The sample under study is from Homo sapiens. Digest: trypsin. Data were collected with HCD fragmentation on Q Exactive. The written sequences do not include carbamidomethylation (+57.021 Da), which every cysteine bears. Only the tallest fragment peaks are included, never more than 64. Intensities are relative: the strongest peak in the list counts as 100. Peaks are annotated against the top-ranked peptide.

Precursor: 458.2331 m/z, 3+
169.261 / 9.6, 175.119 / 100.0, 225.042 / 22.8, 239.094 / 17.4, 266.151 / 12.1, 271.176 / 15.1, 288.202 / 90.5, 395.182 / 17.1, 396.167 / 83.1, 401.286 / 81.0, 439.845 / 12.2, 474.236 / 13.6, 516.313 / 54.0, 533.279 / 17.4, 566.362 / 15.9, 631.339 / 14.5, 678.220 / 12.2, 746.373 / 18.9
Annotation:
- 175.119: y1
- 288.202: y2
- 401.286: y3
- 516.313: y4
- 631.339: y5
- 746.373: y6
- 271.176: y2-NH3
- 395.182: b3-H2O
- 396.167: b3-NH3
Best candidate: QFHLTDDDLLR (almost certain, 99%)
Mods: none
Molecular formula: C60H93N17O20
Bonds covered: 6 of 10
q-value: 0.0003
Organism: Homo sapiens
Measured neutral mass: 1371.677 Da